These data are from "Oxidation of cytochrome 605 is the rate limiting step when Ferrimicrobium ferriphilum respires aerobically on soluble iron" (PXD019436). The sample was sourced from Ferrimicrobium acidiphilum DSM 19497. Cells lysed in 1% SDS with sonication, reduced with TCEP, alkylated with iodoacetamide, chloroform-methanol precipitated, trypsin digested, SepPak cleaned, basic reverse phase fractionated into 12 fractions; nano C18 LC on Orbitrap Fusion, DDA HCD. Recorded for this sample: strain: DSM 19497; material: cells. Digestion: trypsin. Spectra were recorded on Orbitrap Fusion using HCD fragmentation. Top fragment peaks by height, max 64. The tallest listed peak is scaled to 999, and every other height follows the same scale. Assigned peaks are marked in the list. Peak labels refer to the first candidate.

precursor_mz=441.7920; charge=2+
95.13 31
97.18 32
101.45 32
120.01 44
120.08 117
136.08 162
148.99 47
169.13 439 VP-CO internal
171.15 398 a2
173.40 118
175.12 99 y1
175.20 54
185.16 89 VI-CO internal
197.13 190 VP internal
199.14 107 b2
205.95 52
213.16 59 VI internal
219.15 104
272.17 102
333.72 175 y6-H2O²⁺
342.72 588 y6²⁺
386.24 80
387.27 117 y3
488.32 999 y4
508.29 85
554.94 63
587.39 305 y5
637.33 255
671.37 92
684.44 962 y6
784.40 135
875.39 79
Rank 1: VVPVTVIR (confident, 99%)
PTMs: none; Precursor error: -0.4 ppm; Bond coverage: 5 of 7; Protein's organism: Ferrimicrobium acidiphilum; Order taken from the database: V6-I7